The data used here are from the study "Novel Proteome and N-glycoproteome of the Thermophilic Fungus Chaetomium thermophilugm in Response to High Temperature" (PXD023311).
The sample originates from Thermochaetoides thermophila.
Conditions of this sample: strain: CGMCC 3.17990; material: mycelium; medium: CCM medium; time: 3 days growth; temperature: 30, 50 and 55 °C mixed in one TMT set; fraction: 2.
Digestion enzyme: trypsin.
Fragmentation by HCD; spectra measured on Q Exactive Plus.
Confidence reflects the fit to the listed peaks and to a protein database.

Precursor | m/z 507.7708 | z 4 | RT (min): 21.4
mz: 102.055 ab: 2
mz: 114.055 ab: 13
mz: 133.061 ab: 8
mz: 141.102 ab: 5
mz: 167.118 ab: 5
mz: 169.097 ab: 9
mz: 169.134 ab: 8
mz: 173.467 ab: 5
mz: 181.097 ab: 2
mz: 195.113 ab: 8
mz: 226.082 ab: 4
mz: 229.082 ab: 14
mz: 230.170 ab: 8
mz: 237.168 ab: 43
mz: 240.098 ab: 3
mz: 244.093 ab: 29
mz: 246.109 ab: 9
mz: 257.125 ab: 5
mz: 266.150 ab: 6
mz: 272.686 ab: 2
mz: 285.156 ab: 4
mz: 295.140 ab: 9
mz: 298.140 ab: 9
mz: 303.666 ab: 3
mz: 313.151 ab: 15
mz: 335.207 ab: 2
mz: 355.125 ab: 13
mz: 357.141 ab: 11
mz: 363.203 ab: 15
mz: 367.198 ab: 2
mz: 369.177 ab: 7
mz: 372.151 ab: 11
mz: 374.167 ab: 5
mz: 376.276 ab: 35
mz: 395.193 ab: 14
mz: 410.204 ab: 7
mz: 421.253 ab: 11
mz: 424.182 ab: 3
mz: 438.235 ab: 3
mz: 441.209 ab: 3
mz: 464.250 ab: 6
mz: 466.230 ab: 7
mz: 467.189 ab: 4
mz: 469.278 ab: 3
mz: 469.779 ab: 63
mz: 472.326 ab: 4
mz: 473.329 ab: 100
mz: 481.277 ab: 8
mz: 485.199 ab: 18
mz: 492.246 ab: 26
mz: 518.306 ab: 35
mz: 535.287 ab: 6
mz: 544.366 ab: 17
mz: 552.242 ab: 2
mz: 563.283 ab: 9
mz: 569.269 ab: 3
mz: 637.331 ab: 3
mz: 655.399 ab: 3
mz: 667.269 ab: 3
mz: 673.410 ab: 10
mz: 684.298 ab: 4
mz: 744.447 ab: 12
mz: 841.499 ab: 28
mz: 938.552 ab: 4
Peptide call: (ac)-ADQQPTNPVPPPAEAPK(tmt) (firm)
PTMs: acetylation on the N-terminus and a TMT 6/10/11-plex tag on K17
Molecular formula: C87[13C]4H143N22[15N]O29
Mass error: +0.7 ppm
Backbone bonds with an ion: 12 of 16
Species: Chaetomium thermophilum
Residues whose order the peaks leave open: P5-V9
Interpreted peaks:
  376.28 y1 +K(tmt)
  473.33 y2 +P
  237.17 y2++
  544.37 y3 +A
  272.69 y3++
  673.41 y4 +E
  744.45 y5 +A
  841.50 y6 +P
  421.25 y6++
  938.55 y7 +P
  469.78 y7++
  518.31 y8++ +P
  114.06 b1 +(ac)-A
  229.08 b2 +D
  357.14 b3 +Q
  485.20 b4 +Q
  655.40 y4-H2O
  467.19 b4-H2O
  141.10 internal PA-CO
  167.12 internal PP-CO
  169.10 internal PA
  195.11 internal PP
  244.09 internal DQ
  257.13 internal QQ
  266.15 internal PPA
  295.14 internal PTN-H2O
  298.14 internal PAE
  313.15 internal PTN
  363.20 internal PPPA
  369.18 internal PAEA
  372.15 internal DQQ
  395.19 internal PPAE
  410.20 internal PTNP
  441.21 internal QPTN
  466.23 internal PPAEA
  492.25 internal PPPAE
  563.28 internal PPPAEA
  102.06 immonium E
  230.17 tag ion